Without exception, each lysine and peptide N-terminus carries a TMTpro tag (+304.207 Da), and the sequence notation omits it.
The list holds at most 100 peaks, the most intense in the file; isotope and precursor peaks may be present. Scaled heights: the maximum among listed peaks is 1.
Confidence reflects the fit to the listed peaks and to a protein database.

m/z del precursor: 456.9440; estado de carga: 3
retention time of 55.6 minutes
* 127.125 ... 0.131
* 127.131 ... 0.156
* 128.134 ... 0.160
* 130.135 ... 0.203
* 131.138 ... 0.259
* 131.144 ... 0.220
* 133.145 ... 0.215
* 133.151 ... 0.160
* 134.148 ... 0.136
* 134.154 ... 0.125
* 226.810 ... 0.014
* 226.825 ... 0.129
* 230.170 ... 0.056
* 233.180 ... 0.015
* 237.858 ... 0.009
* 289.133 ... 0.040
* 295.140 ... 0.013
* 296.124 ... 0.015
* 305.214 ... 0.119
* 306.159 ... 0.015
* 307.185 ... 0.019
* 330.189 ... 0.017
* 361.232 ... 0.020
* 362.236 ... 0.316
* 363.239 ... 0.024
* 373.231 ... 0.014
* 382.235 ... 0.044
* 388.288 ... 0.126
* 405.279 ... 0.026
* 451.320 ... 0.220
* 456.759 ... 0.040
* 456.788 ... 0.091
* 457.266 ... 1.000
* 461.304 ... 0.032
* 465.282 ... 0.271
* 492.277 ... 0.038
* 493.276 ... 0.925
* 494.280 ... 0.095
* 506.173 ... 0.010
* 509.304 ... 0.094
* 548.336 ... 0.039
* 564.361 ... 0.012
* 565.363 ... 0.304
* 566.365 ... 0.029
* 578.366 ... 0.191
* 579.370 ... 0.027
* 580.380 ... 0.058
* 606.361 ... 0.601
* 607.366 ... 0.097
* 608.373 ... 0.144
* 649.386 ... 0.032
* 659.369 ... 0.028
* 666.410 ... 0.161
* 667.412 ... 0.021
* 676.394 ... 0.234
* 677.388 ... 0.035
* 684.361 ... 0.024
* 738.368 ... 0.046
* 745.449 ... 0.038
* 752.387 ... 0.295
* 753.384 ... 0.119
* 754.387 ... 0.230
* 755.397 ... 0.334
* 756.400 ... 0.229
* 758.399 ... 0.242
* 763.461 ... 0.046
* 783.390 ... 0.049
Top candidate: GMLPTNK, 0.99
Modified residues: only the fixed ones; Elemental formula: C48[13C]14H107N11[15N]4O16S; Backbone bonds with an ion: 6 of 6; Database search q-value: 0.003; Protein: Large ribosomal subunit protein uL13 (rplM, Q6MQH5); Position in protein: 107-113; Protein's organism: Bdellovibrio bacteriovorus; Measured neutral mass: 1367.810 Da; Order not fixed by the main ion series: none
Annotation:
  451.320 y1
  565.363 y2
  666.410 y3
  763.461 y4
  382.235 y4(2+)
  362.236 b1
  493.276 b2
  606.361 b3
  548.336 y2-17
  649.386 y3-17
  745.449 y4-18
  373.231 y4-18(2+)
  465.282 a2
  578.366 a3
  305.214 tag ion
  127.125 tag reporter
  127.131 tag reporter
  128.134 tag reporter
  130.135 tag reporter
  131.138 tag reporter
  131.144 tag reporter
  133.145 tag reporter
  133.151 tag reporter
  134.148 tag reporter
  134.154 tag reporter
  363.239 b1 isotope
  494.280 b2 isotope
  566.365 y2 isotope
  579.370 a3 isotope
  607.366 b3 isotope
  667.412 y3 isotope

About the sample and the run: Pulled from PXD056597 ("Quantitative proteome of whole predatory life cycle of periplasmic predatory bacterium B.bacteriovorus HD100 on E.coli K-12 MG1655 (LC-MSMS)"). Sample: Bdellovibrio bacteriovorus HD100. Sample details: strain: HD100 and K-12 MG1655; material: cell pellet; genotype: wild type; medium: Ca/HEPES buffer. Digestion protease: trypsin. MS instrument: Orbitrap Fusion Lumos.